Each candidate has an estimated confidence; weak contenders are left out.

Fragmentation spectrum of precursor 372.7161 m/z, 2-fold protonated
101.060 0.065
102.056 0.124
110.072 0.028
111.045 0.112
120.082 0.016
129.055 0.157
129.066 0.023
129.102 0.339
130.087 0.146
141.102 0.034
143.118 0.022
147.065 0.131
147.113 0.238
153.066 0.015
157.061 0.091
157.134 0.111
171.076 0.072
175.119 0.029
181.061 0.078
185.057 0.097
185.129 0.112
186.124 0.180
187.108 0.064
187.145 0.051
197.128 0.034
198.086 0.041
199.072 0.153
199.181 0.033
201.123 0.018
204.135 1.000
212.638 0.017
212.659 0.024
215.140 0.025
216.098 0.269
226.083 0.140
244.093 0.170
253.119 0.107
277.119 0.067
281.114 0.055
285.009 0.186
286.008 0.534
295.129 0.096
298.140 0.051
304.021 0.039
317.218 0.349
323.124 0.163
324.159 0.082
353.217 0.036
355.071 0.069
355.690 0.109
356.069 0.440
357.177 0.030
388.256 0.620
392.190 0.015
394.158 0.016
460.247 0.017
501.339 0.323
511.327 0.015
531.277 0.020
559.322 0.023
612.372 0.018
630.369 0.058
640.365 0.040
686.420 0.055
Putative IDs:
  NELAIGK, moderate
  ENIAIGK, very weak
Ions assigned for the leading candidate: 204.135 y2, 388.256 y4, 317.218 y3, 129.102 y1-H2O, 501.339 y5, 216.098 a2, 147.113 y1, 186.124 y2-H2O, 244.093 b2, 130.087 y1-NH3, 226.083 b2-H2O, 102.056 immonium E, 185.129 internal LA, 157.134 internal LA-CO, 187.108 y2-NH3, 357.177 b3, 612.372 y6-H2O

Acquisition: Organism: Bacillus subtilis subsp. subtilis str. 168. The sample: strain: 168. For digestion, trypsin was used. Recorded on Q Exactive.